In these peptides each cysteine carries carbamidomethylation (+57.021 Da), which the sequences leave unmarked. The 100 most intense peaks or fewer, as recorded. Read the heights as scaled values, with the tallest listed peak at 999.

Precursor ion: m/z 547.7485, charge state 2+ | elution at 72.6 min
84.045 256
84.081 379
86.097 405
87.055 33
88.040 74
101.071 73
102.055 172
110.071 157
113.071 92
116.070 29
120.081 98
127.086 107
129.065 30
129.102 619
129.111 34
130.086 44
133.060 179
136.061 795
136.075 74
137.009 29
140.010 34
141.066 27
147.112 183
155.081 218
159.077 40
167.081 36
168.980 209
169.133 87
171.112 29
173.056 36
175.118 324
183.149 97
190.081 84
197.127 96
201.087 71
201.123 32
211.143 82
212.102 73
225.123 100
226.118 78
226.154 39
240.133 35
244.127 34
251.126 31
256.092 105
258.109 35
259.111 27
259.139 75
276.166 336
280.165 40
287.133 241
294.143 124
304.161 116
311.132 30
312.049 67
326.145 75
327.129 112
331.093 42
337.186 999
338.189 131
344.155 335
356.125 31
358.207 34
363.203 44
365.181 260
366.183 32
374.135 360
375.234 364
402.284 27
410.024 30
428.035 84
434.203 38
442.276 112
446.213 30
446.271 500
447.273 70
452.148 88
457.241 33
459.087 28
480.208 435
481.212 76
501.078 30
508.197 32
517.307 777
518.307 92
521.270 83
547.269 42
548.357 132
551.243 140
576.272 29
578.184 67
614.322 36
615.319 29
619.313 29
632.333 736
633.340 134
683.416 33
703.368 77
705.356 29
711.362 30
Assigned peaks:
y5	517.31
y6	632.33
y4	446.27
b5-H3PO4	480.21
immonium L/I	86.10
y3	375.23
y2	276.17
y1	175.12
b4-H3PO4	365.18
a1	84.05
b6-H3PO4	551.24
y6 13C	633.34
b3-H3PO4	294.14
b2	225.12
a2	197.13
y5 13C	518.31
y7	703.37
b5-H3PO4 13C	481.21
y2-NH3	259.14
immonium D	88.04
immonium Q	101.07
y4 13C	447.27
b5	578.18
y6-H2O	614.32
internal-ADA	258.11
y3-NH3	358.21
b4-H3PO4 13C	366.18
y6-H2O 13C	615.32
Suggested sequence: (pyro)-QLS(ph)ADAAVTR (prob. 99%)
Modified residues: cyclisation to pyroglutamate on the N-terminus and phosphorylation on S3 | Precursor mass error: +1.8 ppm | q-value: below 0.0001 | Observed mass: 1093.482 Da

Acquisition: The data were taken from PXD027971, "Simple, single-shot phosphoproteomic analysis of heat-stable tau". Species listed for the study: Macaca mulatta and Rattus norvegicus. Conditions of this sample: material: dorsolateral prefrontal cortex; time: 25.3 years of age; age group: aged; extract: heat-stable fraction, TiO2 phosphopeptide enrichment. The proteins underwent trypsin digestion. Source instrument: Q Exactive.